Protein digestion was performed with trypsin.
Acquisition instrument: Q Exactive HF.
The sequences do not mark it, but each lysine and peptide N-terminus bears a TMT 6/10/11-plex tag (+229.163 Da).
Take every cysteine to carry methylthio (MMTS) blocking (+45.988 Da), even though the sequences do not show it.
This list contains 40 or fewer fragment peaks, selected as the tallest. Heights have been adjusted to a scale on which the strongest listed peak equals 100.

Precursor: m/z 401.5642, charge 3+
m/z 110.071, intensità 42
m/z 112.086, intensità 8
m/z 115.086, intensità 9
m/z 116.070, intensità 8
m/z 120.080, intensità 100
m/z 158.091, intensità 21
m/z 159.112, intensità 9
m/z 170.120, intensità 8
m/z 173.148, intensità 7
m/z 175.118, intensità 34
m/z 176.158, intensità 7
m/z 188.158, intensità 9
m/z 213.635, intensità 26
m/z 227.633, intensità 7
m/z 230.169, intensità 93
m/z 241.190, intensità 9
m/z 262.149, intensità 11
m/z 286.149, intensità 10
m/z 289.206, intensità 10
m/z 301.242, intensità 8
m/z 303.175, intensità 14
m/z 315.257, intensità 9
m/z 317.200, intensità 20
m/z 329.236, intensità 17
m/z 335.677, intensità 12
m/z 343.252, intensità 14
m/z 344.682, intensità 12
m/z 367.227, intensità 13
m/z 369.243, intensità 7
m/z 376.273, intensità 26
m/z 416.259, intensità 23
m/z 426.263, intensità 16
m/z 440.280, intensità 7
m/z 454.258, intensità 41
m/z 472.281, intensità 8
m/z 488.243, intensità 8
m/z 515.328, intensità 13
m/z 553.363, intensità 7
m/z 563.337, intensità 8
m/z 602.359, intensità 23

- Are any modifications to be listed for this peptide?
  No.

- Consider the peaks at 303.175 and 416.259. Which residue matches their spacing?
  Gap of 113.084 observed, consistent with residue mass 113.084 for leucine or isoleucine (L/I).

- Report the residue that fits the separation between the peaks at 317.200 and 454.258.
  The gap comes to 137.058. The residue that fits is histidine (H), residue mass 137.059.

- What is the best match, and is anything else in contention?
  SHFSVIGAR
Assignment confidence: 99%
Alternatives: nothing close

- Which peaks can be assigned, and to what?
  y1 at 175.118; y3 at 303.175; y4 at 416.259; y5 at 515.328; y6 at 602.359; b1 at 317.200; b2 at 454.258; b2++ at 227.633; b4++ at 344.682; y1-NH3 at 158.091; y3-NH3 at 286.149; b4-H2O++ at 335.677; a1 at 289.206; a2 at 426.263; imm. H at 110.071; imm. R-NH3 at 112.086; imm. F at 120.080; cleaved tag at 230.169